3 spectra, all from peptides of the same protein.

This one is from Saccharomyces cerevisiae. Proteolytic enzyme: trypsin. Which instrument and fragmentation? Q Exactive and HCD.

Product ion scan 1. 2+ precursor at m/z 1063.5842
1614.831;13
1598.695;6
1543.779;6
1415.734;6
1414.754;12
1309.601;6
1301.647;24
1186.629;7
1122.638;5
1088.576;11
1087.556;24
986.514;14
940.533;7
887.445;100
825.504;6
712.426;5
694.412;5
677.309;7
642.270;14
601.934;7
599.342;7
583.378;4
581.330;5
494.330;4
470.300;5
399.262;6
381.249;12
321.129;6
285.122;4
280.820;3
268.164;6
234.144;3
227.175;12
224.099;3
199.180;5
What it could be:
1. LIATLAELDVTVPINSDDVK, 0.99
Explained peaks: a(2) at 199.180 | b(2) at 227.175 | b(4)-H2O at 381.249 | b(4) at 399.262 | b(5)-H2O at 494.330 | b(6) at 583.378 | int. PINSDD at 642.270 | y(6) at 677.309 | b(7)-H2O at 694.412 | b(7) at 712.426 | b(8) at 825.504 | y(8) at 887.445 | b(9) at 940.533 | y(9) at 986.514 | y(10) at 1087.556 | b(11)-H2O at 1122.638 | y(11) at 1186.629 | y(12) at 1301.647 | y(13) at 1414.754 | y(14) at 1543.779 | y(15) at 1614.831

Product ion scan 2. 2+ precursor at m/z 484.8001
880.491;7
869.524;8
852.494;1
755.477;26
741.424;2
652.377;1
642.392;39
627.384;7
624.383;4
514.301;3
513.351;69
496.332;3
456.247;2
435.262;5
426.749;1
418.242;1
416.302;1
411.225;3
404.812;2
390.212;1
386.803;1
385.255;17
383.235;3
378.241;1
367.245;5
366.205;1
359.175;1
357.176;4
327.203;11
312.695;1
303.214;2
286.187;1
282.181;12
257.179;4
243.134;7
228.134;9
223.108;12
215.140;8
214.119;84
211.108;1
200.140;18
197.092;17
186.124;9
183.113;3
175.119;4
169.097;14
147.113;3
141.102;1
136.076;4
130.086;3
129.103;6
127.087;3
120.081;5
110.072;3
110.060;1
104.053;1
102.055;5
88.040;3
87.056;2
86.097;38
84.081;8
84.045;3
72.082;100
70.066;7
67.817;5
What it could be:
1. VNIEPIRK, 0.99
Explained peaks: Imm-P at 70.066 | Imm-V at 72.082 | Imm-E-H2O at 84.045 | Imm-K-NH3 at 84.081 | Imm-L/I at 86.097 | Imm-N at 87.056 | Imm-E at 102.055 | y(1)-H2O at 129.103 | y(1)-NH3 at 130.086 | y(1) at 147.113 | a(2) at 186.124 | b(2)-NH3 at 197.092 | int. NI-CO at 200.140 | b(2) at 214.119 | int. IE-CO at 215.140 | int. NI at 228.134 | int. IE at 243.134 | y(4)++ at 257.179 | y(2)-NH3 at 286.187 | y(2) at 303.214 | y(5)-H2O++ at 312.695 | b(3) at 327.203 | int. NIE at 357.176 | int. PIR at 367.245 | y(6)++ at 378.241 | y(3) at 416.302 | y(7)-NH3++ at 426.749 | y(7)++ at 435.262 | b(4) at 456.247 | y(4) at 513.351 | y(5)-H2O at 624.383 | y(5) at 642.392 | y(6) at 755.477 | y(7)-NH3 at 852.494 | y(7) at 869.524

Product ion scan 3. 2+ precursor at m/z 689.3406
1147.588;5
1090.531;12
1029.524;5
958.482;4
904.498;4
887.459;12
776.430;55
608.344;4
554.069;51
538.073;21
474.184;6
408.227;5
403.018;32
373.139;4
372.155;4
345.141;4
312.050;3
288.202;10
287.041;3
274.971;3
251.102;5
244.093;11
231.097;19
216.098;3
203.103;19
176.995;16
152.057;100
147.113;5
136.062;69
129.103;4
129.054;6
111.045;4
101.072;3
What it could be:
1. TENEQPASIFNK, 0.90
Explained peaks: Imm-Q at 101.072 | y(1)-H2O at 129.103 | y(1) at 147.113 | a(2) at 203.103 | b(2) at 231.097 | b(3) at 345.141 | int. NEQ at 372.155 | int. ENE at 373.139 | y(3) at 408.227 | b(4) at 474.184 | y(5) at 608.344 | y(7) at 776.430 | y(8)-NH3 at 887.459 | y(8) at 904.498 | y(10) at 1147.588

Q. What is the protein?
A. Nuclear segregation protein BFR1 (BFR1, P38934).

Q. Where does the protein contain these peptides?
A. VNIEPIRK (151-158), TENEQPASIFNK (362-373), LIATLAELDVTVPINSDDVK (384-403).

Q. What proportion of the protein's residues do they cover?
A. Sequence coverage is 9% (40 of 470 residues).